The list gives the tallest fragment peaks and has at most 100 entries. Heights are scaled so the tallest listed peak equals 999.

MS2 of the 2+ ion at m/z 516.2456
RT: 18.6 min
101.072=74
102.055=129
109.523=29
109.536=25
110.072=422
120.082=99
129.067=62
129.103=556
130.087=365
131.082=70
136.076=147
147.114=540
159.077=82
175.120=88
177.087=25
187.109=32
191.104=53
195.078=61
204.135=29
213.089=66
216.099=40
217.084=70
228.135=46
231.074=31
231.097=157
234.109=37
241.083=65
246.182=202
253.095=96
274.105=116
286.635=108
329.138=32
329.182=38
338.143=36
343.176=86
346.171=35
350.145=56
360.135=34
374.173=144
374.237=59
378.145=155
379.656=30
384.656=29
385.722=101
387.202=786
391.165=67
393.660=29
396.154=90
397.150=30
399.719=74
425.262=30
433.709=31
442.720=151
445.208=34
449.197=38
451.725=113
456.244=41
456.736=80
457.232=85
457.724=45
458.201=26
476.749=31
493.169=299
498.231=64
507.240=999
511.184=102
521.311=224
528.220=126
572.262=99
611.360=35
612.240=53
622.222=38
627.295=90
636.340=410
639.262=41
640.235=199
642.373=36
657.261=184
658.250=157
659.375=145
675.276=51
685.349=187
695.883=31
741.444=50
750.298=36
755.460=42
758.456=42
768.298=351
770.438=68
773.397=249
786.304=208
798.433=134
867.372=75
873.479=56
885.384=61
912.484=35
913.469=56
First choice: EEHDFQVK (high, 99%)
Modifications: none
Mass error: +4.5 ppm
Explained intensity: 66%
Peaks accounted for:
  147.114 y1
  246.182 y2
  521.311 y4
  636.340 y5
  773.397 y6
  387.202 y6(2+)
  451.725 y7(2+)
  396.154 b3
  511.184 b4
  658.250 b5
  786.304 b6
  393.660 b6(2+)
  885.384 b7
  129.103 y1-H2O
  130.087 y1-NH3
  442.720 y7-H2O(2+)
  241.083 b2-H2O
  378.145 b3-H2O
  493.169 b4-H2O
  640.235 b5-H2O
  768.298 b6-H2O
  384.656 b6-H2O(2+)
  867.372 b7-H2O
  102.055 a1
  231.097 a2
  507.240 precursor-H2O(2+)
  228.135 QV internal
  253.095 HD internal
  391.165 DFQ internal
  528.220 HDFQ internal
  101.072 imm. Q
  110.072 imm. H
  120.082 imm. F

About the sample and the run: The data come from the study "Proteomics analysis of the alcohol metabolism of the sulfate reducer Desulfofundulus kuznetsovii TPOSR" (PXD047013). The sample was prepared from Desulfofundulus sp. TPOSR. The peptides result from digestion with trypsin. How were the spectra acquired? On Orbitrap Exploris 480, using HCD.